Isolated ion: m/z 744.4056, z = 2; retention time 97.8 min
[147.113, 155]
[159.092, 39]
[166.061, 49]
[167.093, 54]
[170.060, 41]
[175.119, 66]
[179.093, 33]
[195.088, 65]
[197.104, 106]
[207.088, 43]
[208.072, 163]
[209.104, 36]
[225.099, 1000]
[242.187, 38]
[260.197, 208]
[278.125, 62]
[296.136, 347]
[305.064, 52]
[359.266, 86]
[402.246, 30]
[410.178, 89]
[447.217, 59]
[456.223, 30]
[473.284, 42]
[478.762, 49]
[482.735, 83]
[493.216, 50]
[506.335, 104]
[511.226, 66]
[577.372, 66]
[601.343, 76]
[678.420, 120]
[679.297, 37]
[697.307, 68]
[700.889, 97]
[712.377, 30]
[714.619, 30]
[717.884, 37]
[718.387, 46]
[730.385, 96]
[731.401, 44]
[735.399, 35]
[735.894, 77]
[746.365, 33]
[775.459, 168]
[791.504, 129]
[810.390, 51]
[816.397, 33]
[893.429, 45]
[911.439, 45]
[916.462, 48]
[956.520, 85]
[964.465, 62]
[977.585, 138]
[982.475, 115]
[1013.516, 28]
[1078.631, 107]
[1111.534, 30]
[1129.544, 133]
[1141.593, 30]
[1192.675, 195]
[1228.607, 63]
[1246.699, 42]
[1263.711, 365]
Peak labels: 147.113 y1+ | 159.092 Imm-W | 197.104 a2+ | 207.088 b2-H2O+ | 209.104 internal-HA | 225.099 b2+ | 242.187 y2-H2O+ | 260.197 y2+ | 278.125 b3-H2O+ | 296.136 b3+ | 359.266 y3+ | 410.178 b4+ | 447.217 b8-H2O++ | 456.223 b8++ | 482.735 b9-H2O++ | 493.216 b5-H2O+ | 506.335 y4+ | 511.226 b5+ | 577.372 y5+ | 678.420 y6+ | 679.297 b6-H2O+ | 697.307 b6+ | 700.889 y12++ | 735.399 p-H2O++ | 735.894 p-NH3++ | 791.504 y7+ | 810.390 b7+ | 893.429 b8-H2O+ | 911.439 b8+ | 964.465 b9-H2O+ | 977.585 y8+ | 982.475 b9+ | 1078.631 y9+ | 1111.534 b10-H2O+ | 1129.544 b10+ | 1192.675 y10+ | 1228.607 b11+ | 1263.711 y11+
Suggested sequence: SHANTWLTAFVLK - 99%
Precursor error: +2.3 ppm; Cleavages seen: 12 of 12; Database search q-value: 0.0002; Source protein: Alpha-2-macroglobulin-P (A2m, Q6GQT1); Protein's organism: Mus musculus; Observed mass: 1486.797 Da; Stretches of unproven order: none

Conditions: Taxonomy: Mus musculus. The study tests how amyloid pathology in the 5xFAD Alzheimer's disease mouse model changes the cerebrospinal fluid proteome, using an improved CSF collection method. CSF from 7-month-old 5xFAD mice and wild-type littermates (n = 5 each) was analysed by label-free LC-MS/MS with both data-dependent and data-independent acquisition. The sample: material: cerebrospinal fluid. Digestion enzyme: trypsin. Precursors were fragmented using HCD; instrument: Q Exactive HF.